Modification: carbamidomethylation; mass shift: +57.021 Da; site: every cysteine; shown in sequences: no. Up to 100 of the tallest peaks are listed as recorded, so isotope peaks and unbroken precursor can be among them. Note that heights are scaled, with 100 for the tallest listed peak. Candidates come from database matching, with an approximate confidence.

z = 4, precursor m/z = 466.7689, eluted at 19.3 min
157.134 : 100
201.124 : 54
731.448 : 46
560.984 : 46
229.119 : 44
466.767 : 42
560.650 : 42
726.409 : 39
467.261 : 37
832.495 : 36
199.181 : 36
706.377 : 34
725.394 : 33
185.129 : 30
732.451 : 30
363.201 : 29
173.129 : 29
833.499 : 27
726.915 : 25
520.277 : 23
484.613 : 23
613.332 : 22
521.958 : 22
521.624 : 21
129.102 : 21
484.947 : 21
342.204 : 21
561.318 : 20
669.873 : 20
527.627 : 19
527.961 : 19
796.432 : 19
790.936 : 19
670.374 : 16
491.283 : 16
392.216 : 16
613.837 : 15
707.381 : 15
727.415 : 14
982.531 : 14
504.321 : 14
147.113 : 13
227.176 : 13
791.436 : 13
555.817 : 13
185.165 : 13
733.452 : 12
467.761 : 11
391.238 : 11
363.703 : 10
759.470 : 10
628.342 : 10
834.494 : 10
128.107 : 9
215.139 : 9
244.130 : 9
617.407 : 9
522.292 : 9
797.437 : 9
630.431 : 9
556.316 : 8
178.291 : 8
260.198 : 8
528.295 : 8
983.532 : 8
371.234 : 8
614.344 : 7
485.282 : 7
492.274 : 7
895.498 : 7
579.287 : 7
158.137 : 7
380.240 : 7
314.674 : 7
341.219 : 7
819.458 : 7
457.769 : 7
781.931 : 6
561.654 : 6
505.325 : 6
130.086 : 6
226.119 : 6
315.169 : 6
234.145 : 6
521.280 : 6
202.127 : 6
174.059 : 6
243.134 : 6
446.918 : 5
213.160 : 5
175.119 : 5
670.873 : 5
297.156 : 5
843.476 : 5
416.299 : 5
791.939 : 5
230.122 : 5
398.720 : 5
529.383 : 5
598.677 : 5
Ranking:
1) ALVELIDKSVAPHVSASK (99%)
Elemental formula: C83H142N22O26
Monoisotopic mass: 1863.0466 Da
Intensity explained: 67%
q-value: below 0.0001
Organism: Mus musculus
Order taken from the database: A1-L2, S15-A16
Assignments: 147.113 = y1, 234.145 = y2, 392.216 = y4, 491.283 = y5, 628.342 = y6, 314.674 = y6++, 725.394 = y7, 363.201 = y7++, 796.432 = y8, 398.720 = y8++, 895.498 = y9, 982.531 = y10, 555.817 = y11++, 613.332 = y12++, 669.873 = y13++, 446.918 = y13+++, 726.409 = y14++, 484.613 = y14+++, 790.936 = y15++, 527.627 = y15+++, 560.650 = y16+++, 185.129 = b2, 129.102 = y1-H2O, 130.086 = y1-NH3, 781.931 = y15-H2O++, 157.134 = a2, 466.767 = precursor++++, 185.165 = internal LV-CO, 199.181 = internal LI-CO, 201.124 = internal VE-CO, 213.160 = internal LV, 215.139 = internal EL-CO, 227.176 = internal LI, 229.119 = internal VE, 243.134 = internal EL, 244.130 = internal DK, 342.204 = internal LVE, 579.287 = internal PHVSAS, 158.137 = a2 iso1, 202.127 = internal VE-CO iso1, 230.122 = internal VE iso1, 363.703 = y7++ iso1, 484.947 = y14+++ iso1, 485.282 = y14+++ iso2, 527.961 = y15+++ iso1, 528.295 = y15+++ iso2, 556.316 = y11++ iso1, 560.984 = y16+++ iso1, 561.318 = y16+++ iso2, 561.654 = y16+++ iso3, 613.837 = y12++ iso1, 614.344 = y12++ iso2, 670.374 = y13++ iso1, 670.873 = y13++ iso2, 726.915 = y14++ iso1, 727.415 = y14++ iso2, 791.436 = y15++ iso1, 791.939 = y15++ iso2, 797.437 = y8 iso1, 983.532 = y10 iso1

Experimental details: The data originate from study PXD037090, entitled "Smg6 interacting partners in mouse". Sampled organism(s): Mus musculus. Proteolysis was carried out with trypsin. Acquisition: HCD on LTQ Orbitrap Elite.